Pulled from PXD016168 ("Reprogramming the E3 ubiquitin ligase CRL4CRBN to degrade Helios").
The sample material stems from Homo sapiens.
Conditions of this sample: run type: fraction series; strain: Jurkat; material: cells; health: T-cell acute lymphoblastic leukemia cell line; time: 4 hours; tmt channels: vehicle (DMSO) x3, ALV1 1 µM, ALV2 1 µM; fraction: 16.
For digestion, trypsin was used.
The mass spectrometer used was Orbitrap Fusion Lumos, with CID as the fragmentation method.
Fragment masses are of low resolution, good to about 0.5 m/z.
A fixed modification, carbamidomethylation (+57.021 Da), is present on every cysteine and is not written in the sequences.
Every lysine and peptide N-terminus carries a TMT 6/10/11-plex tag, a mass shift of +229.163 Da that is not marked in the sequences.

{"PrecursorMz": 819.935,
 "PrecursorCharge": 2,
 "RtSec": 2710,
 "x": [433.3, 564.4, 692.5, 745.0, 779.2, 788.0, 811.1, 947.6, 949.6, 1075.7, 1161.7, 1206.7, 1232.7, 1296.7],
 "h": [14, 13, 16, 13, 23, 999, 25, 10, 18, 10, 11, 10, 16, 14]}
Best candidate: LAM(ox)EQEQMGK
Estimated probability: 0.90
Mods: oxidation on M3; Monoisotopic mass: 1637.8523 Da; Matched intensity: 8%; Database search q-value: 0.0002; Protein match: pre-mRNA 3' end processing protein WDR33 (WDR33, Q9C0J8); Protein positions: 452-461; Observed mass: 1637.855 Da
Peak annotations: 433.3 is y2; 564.4 is y3; 692.5 is y4; 811.1 is precursor-H2O^2+; 947.6 is b6; 1075.7 is b7; 1206.7 is b8